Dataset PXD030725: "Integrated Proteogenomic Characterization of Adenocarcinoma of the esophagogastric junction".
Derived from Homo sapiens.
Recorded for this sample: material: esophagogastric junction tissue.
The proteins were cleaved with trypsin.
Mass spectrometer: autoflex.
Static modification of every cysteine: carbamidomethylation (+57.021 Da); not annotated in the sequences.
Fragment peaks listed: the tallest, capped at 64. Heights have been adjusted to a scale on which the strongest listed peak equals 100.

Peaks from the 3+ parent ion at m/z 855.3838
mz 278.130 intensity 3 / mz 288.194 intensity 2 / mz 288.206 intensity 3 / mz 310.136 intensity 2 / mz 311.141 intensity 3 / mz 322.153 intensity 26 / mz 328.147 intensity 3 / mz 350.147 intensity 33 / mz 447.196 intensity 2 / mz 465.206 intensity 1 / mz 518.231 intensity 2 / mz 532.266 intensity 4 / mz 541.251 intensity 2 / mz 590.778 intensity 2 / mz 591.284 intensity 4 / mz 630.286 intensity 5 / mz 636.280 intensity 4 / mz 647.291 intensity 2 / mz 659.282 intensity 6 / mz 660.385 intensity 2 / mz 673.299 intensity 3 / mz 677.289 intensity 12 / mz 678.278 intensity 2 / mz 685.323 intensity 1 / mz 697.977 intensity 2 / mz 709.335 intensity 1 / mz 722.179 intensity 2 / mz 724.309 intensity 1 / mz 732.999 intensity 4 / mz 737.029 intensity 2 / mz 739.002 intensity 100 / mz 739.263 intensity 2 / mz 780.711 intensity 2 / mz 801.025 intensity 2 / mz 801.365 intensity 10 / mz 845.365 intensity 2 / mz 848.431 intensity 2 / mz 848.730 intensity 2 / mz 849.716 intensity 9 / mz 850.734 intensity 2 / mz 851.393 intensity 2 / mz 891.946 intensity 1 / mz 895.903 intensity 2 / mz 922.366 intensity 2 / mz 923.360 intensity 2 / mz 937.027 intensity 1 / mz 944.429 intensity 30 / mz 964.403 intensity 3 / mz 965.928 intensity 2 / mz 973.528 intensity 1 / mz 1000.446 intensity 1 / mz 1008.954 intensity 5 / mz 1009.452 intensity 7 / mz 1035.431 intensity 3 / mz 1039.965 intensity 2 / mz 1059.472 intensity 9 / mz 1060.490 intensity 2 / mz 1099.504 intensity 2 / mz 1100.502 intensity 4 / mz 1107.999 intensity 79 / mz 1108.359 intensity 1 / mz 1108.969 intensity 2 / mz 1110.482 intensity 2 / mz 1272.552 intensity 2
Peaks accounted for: y2+ at 288.206; y4+ at 532.266; y5+ at 647.291; y7+ at 922.366; y8+ at 1035.431; y8++ at 518.231; y10++ at 636.280; y15++ at 895.903; y16++ at 944.429; y17++ at 1008.954; y18++ at 1059.472; y19++ at 1107.999; y19+++ at 739.002; y20+++ at 801.025; b2+ at 350.147; b3+ at 447.196; b5+ at 677.289; y17-NH3++ at 1000.446; y19-NH3++ at 1099.504; b5-H2O+ at 659.282; a2+ at 322.153; precursor-NH3+++ at 849.716; int PTE-H2O at 310.136; int PTE at 328.147; y17++ isotope at 1009.452
Best candidate: YWPTEPGEYAVHVICDDEDIR 0.99
Chemical formula: C114H162N28O38S
Error: -1.2 ppm
Share of listed intensity explained: 80%
From protein: Filamin-C (FLNC, Q14315)
Organism: Homo sapiens
Neutral mass: 2563.130 Da